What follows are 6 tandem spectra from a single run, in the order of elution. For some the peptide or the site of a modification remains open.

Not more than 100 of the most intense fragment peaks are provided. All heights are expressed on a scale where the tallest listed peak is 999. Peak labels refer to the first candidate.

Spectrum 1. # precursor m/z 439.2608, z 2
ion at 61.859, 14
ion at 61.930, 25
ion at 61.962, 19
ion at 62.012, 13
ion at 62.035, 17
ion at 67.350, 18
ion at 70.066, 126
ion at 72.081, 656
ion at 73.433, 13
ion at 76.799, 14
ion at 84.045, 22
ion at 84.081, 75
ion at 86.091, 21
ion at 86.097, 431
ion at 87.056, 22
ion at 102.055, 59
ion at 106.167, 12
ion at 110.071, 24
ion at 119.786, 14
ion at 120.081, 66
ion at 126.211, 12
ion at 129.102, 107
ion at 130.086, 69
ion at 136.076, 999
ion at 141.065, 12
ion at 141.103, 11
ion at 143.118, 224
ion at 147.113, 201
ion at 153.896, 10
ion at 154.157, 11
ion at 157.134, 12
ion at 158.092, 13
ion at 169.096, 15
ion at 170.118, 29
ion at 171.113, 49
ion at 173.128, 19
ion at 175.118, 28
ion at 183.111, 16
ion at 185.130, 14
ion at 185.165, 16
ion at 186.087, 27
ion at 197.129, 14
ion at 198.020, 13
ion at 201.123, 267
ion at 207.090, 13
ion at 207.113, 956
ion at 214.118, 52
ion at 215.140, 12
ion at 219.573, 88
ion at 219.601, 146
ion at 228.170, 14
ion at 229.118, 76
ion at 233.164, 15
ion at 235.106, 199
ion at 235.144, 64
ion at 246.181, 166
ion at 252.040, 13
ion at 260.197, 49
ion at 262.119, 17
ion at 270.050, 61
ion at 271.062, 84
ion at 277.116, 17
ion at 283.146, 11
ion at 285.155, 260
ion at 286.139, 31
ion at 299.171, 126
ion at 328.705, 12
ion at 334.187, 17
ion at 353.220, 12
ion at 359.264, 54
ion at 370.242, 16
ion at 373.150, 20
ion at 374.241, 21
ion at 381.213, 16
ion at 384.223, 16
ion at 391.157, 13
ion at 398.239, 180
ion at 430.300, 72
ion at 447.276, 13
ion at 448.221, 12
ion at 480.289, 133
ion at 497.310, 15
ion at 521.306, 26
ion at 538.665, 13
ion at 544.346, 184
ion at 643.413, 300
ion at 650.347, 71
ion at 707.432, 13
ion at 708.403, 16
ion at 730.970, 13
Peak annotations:
147.113  y1 +K
246.181  y2 +V
359.264  y3 +L
430.300  y4 +A
544.346  y5 +N
643.413  y6 +V
235.106  b2 +AY
448.221  b4 +VN
129.102  y1-H2O
130.086  y1-NH3
228.170  y2-H2O
207.113  a2
157.134  internal AL-CO
158.092  internal NA-CO
185.130  internal AL
186.087  internal NA
214.118  internal VN
285.155  internal VNA
299.171  internal NAL
398.239  internal VNAL
72.081  immonium V
84.081  immonium K-NH3
86.097  immonium L/I
87.056  immonium N
136.076  immonium Y
Candidate: AYVNALVK 0.99

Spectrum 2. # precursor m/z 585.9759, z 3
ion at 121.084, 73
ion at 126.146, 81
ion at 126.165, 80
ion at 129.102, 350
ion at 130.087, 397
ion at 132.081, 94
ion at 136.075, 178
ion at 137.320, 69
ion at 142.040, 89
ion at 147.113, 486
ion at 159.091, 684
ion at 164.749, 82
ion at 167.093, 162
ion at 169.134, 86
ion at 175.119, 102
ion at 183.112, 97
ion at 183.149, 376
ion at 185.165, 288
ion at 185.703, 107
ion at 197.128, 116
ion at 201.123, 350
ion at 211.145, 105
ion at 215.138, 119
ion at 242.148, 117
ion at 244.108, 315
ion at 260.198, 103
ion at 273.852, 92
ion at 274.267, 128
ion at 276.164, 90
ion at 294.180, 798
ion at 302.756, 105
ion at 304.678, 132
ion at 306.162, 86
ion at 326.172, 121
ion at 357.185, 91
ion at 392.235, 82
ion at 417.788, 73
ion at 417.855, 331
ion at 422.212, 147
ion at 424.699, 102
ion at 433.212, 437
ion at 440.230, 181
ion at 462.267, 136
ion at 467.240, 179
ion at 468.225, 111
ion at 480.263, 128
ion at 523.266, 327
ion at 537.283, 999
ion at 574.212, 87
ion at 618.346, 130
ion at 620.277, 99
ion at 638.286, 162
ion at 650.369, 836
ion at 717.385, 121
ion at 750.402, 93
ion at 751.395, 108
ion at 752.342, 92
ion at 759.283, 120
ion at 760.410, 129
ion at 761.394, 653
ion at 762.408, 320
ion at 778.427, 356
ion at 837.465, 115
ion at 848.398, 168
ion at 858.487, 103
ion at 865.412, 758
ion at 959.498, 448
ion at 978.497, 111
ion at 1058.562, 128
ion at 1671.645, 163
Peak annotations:
147.113  y1 +K
294.180  y2 +F
480.263  y3 +W
537.283  y4 +G
650.369  y5 +I
778.427  y6 +Q
422.212  b3 +LNH[+57.0215]
523.266  b4 +T
750.402  b6 +LN
865.412  b7 +D
433.212  b7++
978.497  b8 +L
129.102  y1-H2O
130.087  y1-NH3
761.394  y6-NH3
618.346  b5-H2O
848.398  b7-NH3
424.699  b7-NH3++
197.128  internal TL-H2O
215.138  internal TL
242.148  internal LQ
244.108  internal GW
159.091  immonium W
Candidate: LNH[+57.0215]TLNDLQIGWFK 0.55 / [+57.0215]-LNHTLNDLQIGWFK 0.20 / something unlisted 0.25

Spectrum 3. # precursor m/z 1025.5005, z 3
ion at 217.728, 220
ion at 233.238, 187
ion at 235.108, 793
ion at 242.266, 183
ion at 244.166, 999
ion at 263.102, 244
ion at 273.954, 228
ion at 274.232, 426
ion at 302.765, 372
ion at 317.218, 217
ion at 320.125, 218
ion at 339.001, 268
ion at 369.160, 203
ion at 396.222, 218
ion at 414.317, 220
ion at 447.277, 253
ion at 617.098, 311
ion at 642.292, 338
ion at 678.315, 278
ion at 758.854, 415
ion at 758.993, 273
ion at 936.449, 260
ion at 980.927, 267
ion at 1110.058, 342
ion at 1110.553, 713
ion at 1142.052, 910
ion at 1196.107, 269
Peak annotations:
317.218  y3 +LGK
936.449  y9
1142.052  y21++
263.102  b2 +DF
320.125  b3 +G
678.315  b7
1110.058  y21-CH4SO++
235.108  a2
1110.553  y21-CH4SO++ iso1
Candidate: DFGSTLGIPLHVFGPETHMTAIC[+57.0215]GM[+15.9949]ALGK via the M+1 peak 0.35 / DFGSTLGIPLHVFGPETHM[+15.9949]TAIC[+57.0215]GMALGK via the M+1 peak 0.20 / something unlisted 0.45

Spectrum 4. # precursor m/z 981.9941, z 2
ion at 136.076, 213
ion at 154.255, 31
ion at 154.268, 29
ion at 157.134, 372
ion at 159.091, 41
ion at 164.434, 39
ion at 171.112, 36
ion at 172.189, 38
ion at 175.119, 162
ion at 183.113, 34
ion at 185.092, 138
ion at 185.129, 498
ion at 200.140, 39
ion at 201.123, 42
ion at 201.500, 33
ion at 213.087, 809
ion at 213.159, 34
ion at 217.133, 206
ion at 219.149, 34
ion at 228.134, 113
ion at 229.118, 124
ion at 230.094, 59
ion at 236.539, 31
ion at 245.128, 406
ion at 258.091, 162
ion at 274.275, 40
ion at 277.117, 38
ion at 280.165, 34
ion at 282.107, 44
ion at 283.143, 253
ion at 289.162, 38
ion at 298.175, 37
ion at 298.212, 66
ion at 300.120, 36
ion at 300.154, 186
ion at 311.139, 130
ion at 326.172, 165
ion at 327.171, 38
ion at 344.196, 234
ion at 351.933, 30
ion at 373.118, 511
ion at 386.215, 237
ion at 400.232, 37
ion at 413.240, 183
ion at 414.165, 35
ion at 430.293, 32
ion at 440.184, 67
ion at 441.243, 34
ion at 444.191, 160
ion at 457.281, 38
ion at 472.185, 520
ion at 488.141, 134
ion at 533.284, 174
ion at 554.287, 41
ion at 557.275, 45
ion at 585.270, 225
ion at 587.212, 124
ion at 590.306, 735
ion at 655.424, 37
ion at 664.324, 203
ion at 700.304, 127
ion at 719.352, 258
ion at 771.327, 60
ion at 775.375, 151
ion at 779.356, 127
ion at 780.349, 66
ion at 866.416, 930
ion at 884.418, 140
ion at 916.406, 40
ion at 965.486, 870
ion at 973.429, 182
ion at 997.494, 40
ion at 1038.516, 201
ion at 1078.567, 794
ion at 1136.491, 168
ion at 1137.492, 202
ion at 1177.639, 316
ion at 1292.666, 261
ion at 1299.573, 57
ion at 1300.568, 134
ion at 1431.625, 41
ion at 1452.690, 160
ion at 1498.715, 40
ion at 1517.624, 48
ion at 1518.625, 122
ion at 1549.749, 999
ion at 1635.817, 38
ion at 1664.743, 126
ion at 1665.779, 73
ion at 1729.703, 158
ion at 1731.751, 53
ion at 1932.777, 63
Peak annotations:
175.119  y1 +R
289.162  y2 +N
533.284  y4 +PF
590.306  y5 +G
719.352  y6 +E
866.416  y7 +F
965.486  y8 +V
1078.567  y9 +I
1177.639  y10 +V
1292.666  y11 +D
1452.690  y12 +C[+57.0215]
1549.749  y13 +P
775.375  y13++
185.129  b2 +LA
298.212  b3 +L
413.240  b4 +D
884.418  b8
997.494  b9 +I
157.134  a2
185.092  internal DP-CO
201.123  internal LD-CO
213.087  internal DP
213.159  internal VI
217.133  internal PF-CO
229.118  internal LD
230.094  internal PC[+57.0215]-CO
245.128  internal PF
258.091  internal PC[+57.0215]
277.117  internal FE
300.154  internal ALD
326.172  internal LDP
373.118  internal DPC[+57.0215]
472.185  internal PC[+57.0215]DV
488.141  internal DPC[+57.0215]D
585.270  internal PC[+57.0215]DVI
Candidate: LALDPC[+57.0215]DVIVFEGPFNR via the M+1 peak 0.99

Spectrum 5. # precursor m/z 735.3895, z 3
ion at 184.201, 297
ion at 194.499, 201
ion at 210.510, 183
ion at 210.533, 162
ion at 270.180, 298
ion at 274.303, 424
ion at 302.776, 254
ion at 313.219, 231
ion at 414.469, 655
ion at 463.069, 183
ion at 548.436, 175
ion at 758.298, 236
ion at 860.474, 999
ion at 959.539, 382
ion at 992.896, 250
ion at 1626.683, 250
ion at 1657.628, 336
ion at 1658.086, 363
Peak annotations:
860.474  y8
959.539  y9 +V
270.180  b3 +GLV
Candidate: GLVVAGFDEAADVVGDLSDLLK via the M+1 peak 0.60 / something unlisted 0.40

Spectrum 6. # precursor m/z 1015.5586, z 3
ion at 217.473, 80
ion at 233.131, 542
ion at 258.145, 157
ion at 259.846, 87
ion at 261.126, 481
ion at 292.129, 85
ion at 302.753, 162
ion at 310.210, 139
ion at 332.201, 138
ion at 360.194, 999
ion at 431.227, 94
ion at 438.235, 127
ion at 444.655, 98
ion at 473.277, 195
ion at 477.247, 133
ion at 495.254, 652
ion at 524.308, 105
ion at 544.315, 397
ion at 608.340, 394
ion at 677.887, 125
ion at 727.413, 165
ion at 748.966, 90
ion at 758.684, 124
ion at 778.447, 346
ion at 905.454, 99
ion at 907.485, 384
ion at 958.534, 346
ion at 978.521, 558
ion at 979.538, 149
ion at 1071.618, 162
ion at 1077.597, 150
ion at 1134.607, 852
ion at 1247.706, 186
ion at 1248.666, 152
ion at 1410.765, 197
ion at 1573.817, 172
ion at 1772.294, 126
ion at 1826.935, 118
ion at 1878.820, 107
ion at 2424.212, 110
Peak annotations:
438.235  y3 +YQK
495.254  y4 +G
608.340  y5 +L
778.447  y7 +GL
907.485  y8 +E
978.521  y9 +A
1077.597  y10 +V
1134.607  y11 +G
1247.706  y12 +L
1410.765  y13 +Y
1573.817  y14 +Y
261.126  b2 +M[+15.9949]I
360.194  b3 +V
473.277  b4 +I
544.315  b5 +A
958.534  b9
1071.618  b10 +I
258.145  y2-NH3
477.247  y4-H2O
233.131  a2
332.201  a3
292.129  internal YQ
Candidate: M[+15.9949]IVIAPLFGIAQTVYYLGVAEGLLGYQK via the M+1 peak 0.98

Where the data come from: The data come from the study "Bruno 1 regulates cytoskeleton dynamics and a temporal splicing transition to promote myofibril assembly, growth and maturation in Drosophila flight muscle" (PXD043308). Organism of origin: Drosophila melanogaster. Sample conditions: material: flight muscle. Proteolysis: trypsin. Acquired on Q Exactive HF with HCD.